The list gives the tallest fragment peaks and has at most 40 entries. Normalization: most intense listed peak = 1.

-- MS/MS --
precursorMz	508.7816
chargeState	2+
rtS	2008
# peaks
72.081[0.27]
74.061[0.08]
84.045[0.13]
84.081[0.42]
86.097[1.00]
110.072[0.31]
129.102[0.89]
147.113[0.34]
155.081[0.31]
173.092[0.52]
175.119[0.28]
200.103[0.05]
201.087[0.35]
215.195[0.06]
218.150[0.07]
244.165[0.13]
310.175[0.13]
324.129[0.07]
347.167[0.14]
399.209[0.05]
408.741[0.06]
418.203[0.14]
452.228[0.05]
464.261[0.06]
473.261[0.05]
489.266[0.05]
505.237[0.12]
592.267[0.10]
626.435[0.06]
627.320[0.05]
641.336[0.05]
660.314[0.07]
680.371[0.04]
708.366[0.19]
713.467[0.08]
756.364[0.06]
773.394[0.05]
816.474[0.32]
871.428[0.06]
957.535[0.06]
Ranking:
#1 AECSIRLPK (confidence 99%)
Mods: none | Molecular formula: C43H77N13O13S | Precursor mass error: +0.2 ppm | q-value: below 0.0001 | Protein: Metastasis-associated protein MTA2 (Mta2, Q9R190) | Species: Mus musculus | Precursor neutral mass: 1015.549 Da
What each peak is:
y1 +K	147.11
y2 +P	244.17
y5 +IRL	626.44
y6 +S	713.47
y7 +C	816.47
y7 2+	408.74
y8 2+ +E	473.26
b2 +AE	201.09
b6	660.31
b7 +L	773.39
y1-H2O	129.10
y8-H2O 2+	464.26
b7-NH3	756.36
a2	173.09
immonium E-H2O	84.05
immonium K-NH3	84.08
immonium L/I	86.10

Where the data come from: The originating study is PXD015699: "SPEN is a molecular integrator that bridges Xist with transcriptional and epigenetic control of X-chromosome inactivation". The specimen is from Mus musculus. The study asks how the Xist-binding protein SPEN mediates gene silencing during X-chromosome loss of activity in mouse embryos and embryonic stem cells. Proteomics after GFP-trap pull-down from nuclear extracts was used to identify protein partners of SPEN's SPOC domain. Conditions of this sample: material: nuclear extract; extract: GFP-trap immunoprecipitate. For digestion, trypsin was used. Setup: Q Exactive HF-X, HCD.